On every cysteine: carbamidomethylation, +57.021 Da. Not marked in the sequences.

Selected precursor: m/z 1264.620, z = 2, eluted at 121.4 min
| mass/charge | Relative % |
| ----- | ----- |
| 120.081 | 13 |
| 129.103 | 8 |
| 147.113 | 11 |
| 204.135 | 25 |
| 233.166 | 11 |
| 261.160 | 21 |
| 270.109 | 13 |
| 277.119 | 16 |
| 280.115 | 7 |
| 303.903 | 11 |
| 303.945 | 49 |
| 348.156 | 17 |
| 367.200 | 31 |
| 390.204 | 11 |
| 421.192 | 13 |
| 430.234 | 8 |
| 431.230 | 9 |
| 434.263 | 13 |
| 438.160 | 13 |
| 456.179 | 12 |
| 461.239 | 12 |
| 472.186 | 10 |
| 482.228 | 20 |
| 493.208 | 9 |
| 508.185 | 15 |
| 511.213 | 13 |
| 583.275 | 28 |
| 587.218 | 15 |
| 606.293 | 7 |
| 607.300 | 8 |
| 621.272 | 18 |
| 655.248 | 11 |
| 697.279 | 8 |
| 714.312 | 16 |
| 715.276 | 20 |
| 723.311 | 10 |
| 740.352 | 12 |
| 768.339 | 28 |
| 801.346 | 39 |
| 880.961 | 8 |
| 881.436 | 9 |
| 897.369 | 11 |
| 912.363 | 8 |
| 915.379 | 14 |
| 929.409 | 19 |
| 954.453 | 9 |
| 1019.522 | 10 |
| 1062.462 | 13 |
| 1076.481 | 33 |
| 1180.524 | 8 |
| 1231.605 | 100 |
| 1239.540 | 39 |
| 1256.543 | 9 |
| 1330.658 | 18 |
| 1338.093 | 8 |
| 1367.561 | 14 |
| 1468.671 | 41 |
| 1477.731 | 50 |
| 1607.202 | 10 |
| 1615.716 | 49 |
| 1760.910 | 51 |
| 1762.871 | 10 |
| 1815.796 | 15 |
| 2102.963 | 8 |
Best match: IFEACFPSVFVPDVEEEVSSLK
ID confidence: confident, 99%
Also possible: n/a
Modifications: only the fixed ones | Chemical formula: C116H174N24O37S | Explained intensity: 37% | Bond coverage: 11 of 21 | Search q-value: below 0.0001 | From protein: Aftiphilin (Aftph, Q80WT5) | Order taken from the database: I1-F2, P7-V9, P12-D13, V14-V18, S19-L21
Fragment ions:
120.08 → immonium F
129.10 → y(1)-H2O
147.11 → y(1)
233.17 → a(2)
261.16 → b(2)
348.16 → internal FEA
390.20 → b(3)
431.23 → internal FPSV
434.26 → y(4)
461.24 → b(4)
508.19 → internal FEAC
607.30 → y(11)-H2O++
621.27 → b(5)
768.34 → b(6)
880.96 → y(16)++
1019.52 → y(9)
1231.61 → y(11)
1330.66 → y(12)
1477.73 → y(13)
1760.91 → y(16)

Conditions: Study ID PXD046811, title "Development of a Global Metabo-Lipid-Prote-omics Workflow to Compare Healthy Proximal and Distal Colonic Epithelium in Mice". Source species: Mus musculus. Sample details: genotype: wild type; health: healthy. Proteolysis was carried out with trypsin. Acquisition details: instrument Q Exactive HF-X, fragmentation HCD.